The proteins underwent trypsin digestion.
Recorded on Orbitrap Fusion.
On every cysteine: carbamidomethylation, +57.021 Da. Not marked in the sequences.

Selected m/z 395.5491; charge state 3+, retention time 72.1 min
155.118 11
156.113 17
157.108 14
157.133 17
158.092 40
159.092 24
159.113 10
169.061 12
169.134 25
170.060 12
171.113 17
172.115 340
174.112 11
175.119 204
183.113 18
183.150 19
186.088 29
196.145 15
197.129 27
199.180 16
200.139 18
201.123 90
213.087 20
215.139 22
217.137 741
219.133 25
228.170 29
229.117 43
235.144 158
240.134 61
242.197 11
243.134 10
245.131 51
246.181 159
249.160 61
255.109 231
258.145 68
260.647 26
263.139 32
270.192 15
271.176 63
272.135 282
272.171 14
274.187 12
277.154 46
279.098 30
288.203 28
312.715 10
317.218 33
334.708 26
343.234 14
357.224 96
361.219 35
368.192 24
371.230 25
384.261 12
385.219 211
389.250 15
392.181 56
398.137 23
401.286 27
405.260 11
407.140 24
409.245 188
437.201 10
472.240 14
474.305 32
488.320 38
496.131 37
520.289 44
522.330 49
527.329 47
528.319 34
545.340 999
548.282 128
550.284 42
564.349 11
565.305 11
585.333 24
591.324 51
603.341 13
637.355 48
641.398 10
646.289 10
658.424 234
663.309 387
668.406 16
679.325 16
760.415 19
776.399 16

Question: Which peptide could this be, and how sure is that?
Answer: DRLYDIYVK
ID confidence: 0.99
Next best: none found

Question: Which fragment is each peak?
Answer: y(2)-H2O+ (228.17), y(2)+ (246.18), b(2)-NH3+ (255.11), b(2)+ (272.14), a(3)+ (357.22), b(3)-NH3+ (368.19), b(3)+ (385.22), int LYD (392.18), y(3)+ (409.25), a(4)+ (520.29), y(4)+ (522.33), b(4)+ (548.28), y(5)+ (637.36), b(5)-NH3+ (646.29), b(5)+ (663.31), b(6)+ (776.40)

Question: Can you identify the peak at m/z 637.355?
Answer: The ion observed at m/z 637.355 is y(5)+. It represents the last 5 residues (DIYVK), charge 1+.

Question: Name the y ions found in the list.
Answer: y2, y3, y4 and y5.

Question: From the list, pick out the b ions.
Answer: b2, b3, b4, b5 and b6.

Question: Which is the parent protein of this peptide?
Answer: ATP-dependent Clp protease proteolytic subunit (clpP, Q5LUQ0, Ruegeria pomeroyi), residues 157 to 165.